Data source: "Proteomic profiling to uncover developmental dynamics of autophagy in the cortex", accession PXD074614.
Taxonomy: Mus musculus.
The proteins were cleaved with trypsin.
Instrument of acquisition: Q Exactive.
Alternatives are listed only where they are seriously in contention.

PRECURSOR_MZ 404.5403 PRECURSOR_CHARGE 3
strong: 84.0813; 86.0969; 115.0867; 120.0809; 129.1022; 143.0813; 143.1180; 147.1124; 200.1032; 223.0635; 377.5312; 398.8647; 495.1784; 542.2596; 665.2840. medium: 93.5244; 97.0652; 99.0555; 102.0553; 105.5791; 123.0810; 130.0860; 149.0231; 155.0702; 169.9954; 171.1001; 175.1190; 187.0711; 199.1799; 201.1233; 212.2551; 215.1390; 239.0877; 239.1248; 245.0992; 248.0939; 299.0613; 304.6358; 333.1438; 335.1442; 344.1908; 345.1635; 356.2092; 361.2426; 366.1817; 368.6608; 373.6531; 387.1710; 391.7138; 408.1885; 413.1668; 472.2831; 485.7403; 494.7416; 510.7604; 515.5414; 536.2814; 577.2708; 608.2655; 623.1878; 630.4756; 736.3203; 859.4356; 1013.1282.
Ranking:
1) KGEDFVKNM[+15.9949]K [fairly confident, 90%]
PTMs: oxidation on M9
Formula: C52H86N14O17S
Precursor error: -2.1 ppm
Share of listed intensity explained: 29%
Backbone bonds with an ion: 5 of 9
Protein match: Malate dehydrogenase, mitochondrial (Mdh2, P08249)
Location: 329-338
Taxon: Mus musculus
Measured neutral mass: 1210.599 Da
Order not shown by the fragments: G2-D4, F5-V6, N8-M9
Annotation: imm. K-NH3 = 84.0813, imm. E = 102.0553, imm. F = 120.0809, y1-H2O = 129.1022, y1-NH3 = 130.0860, y1 = 147.1124, y3-CH4SO = 344.1908, y6 2+ = 391.7138, precursor-NH3 3+ = 398.8647, y3 = 408.1885, b4-NH3 = 413.1668, y4-CH4SO = 472.2831, y4 = 536.2814, y9 2+ = 542.2596